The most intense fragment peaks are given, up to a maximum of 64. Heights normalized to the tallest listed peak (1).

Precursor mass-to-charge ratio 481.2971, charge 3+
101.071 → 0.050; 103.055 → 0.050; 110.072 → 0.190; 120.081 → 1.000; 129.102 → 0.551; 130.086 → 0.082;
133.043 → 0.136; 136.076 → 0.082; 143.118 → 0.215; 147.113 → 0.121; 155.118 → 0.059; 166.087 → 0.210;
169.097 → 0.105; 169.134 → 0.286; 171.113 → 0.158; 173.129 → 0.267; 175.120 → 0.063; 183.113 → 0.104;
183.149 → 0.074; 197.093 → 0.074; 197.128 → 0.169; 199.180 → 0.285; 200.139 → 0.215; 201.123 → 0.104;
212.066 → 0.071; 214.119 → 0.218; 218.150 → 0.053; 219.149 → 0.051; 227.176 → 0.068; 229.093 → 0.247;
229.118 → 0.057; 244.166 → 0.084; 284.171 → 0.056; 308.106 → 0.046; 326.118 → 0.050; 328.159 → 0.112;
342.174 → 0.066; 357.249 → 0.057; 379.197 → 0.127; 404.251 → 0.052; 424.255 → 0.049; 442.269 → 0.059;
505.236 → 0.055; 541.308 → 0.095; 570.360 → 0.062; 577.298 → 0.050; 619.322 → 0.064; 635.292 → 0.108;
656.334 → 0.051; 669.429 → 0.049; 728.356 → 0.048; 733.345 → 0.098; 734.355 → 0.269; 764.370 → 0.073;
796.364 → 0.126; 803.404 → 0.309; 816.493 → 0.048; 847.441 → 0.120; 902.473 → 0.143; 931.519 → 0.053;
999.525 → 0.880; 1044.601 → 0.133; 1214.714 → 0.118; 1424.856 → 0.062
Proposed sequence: KVAVLDFVKPTPK
Posterior probability: 99%
Chemical formula: C69H116N16O17
Theoretical neutral mass: 1440.8704 Da
Share of listed intensity explained: 26%
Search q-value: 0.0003
Protein's organism: Nematostella vectensis
Order taken from the database: K1-V2, A3-V4, P10-T11
Fragment assignments:
- imm. F, 120.081
- y1-H2O, 129.102
- y1-NH3, 130.086
- y1, 147.113
- y2, 244.166
- y4-H2O, 424.255
- y4, 442.269
- y5, 570.360
- y6, 669.429
- y7, 816.493
- y8, 931.519
- y9, 1044.601
- y11, 1214.714

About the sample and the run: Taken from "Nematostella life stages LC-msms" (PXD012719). The sample derives from Nematostella vectensis. Digestion of the proteins employed trypsin. The data come from Q Exactive. Charge deconvolution was applied to those fragments whose charge was readable.